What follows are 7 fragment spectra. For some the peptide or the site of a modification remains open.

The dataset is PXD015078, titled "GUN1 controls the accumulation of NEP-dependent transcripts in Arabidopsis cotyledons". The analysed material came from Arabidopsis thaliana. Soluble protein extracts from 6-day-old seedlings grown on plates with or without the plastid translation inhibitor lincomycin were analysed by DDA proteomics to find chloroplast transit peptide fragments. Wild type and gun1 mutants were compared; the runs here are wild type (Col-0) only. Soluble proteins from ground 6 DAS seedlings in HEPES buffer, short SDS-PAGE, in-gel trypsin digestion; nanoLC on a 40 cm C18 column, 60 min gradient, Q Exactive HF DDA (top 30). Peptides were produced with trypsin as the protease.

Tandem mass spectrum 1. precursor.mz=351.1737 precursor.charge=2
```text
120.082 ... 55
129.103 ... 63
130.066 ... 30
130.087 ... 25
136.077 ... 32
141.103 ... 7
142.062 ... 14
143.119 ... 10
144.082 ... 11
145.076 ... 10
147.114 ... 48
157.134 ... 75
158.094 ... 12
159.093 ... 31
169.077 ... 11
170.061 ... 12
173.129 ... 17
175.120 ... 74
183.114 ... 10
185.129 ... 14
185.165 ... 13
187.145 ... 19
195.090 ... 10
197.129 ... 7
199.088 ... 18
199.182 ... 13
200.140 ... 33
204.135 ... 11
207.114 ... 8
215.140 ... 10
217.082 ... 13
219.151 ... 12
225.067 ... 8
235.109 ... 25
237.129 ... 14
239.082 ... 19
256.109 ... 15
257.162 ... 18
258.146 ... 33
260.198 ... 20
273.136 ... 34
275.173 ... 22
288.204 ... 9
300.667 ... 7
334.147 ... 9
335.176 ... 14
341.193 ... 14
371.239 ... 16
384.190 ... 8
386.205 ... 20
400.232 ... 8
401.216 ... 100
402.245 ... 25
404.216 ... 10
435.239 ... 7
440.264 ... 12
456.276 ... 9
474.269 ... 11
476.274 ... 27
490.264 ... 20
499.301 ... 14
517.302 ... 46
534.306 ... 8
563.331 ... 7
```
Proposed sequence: unknown

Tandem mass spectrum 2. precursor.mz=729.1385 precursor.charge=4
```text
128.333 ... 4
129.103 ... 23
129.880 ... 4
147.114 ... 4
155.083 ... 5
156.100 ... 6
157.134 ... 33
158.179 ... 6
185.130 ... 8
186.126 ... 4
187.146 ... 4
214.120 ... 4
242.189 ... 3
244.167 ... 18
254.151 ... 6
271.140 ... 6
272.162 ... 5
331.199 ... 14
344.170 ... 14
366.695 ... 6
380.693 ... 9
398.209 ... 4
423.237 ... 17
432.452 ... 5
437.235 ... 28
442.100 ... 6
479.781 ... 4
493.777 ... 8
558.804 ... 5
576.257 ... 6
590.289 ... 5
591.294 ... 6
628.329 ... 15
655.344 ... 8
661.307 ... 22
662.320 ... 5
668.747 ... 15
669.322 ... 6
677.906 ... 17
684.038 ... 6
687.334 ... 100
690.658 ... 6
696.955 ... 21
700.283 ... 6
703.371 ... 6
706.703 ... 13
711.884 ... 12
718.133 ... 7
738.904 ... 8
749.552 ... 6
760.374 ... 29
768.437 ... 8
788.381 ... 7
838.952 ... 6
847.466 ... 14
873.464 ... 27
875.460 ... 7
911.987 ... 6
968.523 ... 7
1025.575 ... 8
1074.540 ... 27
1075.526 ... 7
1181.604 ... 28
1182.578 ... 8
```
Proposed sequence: not identified

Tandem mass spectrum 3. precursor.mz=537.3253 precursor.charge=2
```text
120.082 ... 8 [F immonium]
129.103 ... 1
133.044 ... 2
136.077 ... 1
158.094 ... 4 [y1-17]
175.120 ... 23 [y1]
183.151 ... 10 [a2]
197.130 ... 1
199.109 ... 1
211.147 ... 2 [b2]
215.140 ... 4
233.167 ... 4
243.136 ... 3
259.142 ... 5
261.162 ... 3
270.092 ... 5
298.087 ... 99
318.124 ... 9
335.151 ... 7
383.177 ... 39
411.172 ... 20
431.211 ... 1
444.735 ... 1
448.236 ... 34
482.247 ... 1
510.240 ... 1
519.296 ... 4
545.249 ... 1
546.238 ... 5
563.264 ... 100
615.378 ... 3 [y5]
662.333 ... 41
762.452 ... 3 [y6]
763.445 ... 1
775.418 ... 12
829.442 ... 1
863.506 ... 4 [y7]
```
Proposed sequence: LPTFVLIDR
Conf.: 60%

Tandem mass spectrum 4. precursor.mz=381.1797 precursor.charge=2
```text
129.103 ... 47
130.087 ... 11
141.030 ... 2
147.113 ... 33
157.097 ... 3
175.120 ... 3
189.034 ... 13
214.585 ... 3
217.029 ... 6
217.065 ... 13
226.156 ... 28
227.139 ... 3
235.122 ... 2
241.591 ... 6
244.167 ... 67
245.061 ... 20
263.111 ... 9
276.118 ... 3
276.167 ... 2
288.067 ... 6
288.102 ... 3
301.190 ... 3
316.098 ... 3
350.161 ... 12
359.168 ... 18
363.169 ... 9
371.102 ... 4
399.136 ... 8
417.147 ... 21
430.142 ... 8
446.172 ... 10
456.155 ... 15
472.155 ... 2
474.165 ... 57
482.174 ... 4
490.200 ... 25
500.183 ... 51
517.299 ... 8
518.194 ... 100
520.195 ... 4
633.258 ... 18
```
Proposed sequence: no reliable match

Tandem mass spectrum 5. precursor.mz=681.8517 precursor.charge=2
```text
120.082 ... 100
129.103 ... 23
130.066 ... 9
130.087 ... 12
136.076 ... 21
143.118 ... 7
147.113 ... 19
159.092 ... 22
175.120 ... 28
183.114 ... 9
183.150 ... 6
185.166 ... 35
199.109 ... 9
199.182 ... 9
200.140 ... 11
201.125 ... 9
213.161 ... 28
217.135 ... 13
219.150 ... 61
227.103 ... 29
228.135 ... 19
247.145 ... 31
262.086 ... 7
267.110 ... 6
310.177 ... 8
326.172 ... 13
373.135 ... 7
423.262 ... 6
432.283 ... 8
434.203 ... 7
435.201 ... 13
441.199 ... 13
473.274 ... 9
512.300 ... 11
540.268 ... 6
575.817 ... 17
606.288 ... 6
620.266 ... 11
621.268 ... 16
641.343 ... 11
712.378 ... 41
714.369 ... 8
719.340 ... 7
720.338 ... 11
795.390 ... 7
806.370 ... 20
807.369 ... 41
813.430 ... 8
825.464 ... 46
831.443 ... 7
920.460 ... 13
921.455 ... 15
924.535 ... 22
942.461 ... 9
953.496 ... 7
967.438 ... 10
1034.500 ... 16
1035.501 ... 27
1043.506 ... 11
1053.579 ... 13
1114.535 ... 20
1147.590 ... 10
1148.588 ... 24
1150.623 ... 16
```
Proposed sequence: no confident match

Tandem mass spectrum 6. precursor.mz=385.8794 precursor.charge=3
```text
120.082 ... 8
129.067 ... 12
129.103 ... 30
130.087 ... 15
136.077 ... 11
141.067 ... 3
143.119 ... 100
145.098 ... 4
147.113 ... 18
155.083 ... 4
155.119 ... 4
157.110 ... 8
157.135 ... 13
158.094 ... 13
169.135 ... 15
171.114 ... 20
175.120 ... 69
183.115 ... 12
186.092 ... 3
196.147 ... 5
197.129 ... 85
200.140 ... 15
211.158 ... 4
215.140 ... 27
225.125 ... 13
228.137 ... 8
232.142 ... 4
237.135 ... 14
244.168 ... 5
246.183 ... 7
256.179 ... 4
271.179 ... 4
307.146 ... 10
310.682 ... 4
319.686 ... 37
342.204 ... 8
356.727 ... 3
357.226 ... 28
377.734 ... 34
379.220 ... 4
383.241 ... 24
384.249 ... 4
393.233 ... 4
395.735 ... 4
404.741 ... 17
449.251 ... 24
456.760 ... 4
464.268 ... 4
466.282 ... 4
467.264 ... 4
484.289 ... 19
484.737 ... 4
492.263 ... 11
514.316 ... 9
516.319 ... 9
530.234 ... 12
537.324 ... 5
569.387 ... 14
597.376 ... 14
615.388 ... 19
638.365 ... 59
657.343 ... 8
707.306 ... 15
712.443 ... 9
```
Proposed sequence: unassigned

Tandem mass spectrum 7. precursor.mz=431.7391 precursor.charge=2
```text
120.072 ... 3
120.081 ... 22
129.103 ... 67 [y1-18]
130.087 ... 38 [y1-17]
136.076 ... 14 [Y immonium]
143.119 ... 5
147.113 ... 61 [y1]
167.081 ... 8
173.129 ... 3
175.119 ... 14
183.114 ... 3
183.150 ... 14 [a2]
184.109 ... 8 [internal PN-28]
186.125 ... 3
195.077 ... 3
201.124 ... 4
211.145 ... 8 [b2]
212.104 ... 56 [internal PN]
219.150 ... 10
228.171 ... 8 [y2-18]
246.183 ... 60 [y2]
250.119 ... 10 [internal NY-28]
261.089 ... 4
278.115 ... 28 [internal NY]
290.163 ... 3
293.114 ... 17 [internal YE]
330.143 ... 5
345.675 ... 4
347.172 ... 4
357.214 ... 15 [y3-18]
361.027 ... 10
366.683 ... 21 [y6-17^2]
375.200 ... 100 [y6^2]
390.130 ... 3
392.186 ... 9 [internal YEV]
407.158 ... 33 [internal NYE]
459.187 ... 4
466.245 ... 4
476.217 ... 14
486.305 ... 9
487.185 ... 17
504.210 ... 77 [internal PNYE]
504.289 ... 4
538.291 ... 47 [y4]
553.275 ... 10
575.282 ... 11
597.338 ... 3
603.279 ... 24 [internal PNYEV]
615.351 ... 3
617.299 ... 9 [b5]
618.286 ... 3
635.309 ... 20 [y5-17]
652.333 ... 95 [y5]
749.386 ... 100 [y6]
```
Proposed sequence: LPNYEVK
Conf.: 85%
Molecular formula: C40H63N9O12